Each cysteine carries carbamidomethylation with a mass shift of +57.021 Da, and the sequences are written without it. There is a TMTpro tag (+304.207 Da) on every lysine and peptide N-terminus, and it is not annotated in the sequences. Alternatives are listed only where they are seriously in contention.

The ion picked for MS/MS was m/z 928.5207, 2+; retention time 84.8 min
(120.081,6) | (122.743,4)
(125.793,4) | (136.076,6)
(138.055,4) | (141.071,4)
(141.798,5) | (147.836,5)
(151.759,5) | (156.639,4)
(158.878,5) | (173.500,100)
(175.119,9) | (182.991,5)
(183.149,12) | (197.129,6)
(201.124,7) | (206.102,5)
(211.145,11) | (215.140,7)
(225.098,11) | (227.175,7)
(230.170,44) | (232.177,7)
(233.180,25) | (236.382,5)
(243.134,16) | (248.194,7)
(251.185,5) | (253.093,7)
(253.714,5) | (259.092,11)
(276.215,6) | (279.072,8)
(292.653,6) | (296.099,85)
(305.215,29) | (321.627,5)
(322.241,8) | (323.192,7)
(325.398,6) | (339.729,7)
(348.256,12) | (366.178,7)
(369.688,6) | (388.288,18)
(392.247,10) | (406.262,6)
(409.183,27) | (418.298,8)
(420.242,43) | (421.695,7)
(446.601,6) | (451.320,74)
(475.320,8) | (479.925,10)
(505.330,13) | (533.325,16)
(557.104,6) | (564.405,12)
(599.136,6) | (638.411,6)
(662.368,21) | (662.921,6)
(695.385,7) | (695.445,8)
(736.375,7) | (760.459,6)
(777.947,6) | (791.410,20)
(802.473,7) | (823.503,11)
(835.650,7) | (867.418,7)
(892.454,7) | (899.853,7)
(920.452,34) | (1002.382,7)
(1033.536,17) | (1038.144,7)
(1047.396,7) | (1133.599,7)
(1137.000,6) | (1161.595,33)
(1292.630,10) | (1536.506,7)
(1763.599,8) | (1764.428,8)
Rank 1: DLEEEIQMLK
P(correct): 99%
Formula: C69[13C]14H140N14[15N]4O26S; Calculated mass: 1855.0258 Da; Precursor mass error: +0.6 ppm; Share of listed intensity explained: 33%; Bonds covered: 9 of 9; Protein: ELKS/Rab6-interacting/CAST family member 1 (Erc1, Q811U3); Residues: 400-409; Protein's organism: Rattus norvegicus; Order not shown by the fragments: none
Interpreted peaks: y1 = 451.320, b1 = 420.242, b5 = 920.452, b7 = 1161.595, cleaved tag = 305.215, b3 = 662.368, b4 = 791.410, b6 = 1033.536, b2 = 533.325, a2 = 505.330, y2 = 564.405, y4 = 823.503, a1 = 392.247, b8 = 1292.630, y3 = 695.445, a5 = 892.454, a7 = 1133.599

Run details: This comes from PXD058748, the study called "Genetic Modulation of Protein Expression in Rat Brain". Organism of origin: Rattus norvegicus. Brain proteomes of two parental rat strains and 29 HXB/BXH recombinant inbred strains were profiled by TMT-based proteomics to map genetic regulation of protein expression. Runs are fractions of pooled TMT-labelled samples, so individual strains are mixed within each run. Recorded for this sample: material: whole brain. Protease used: trypsin. MS2 spectra: HCD, acquired on Orbitrap Fusion.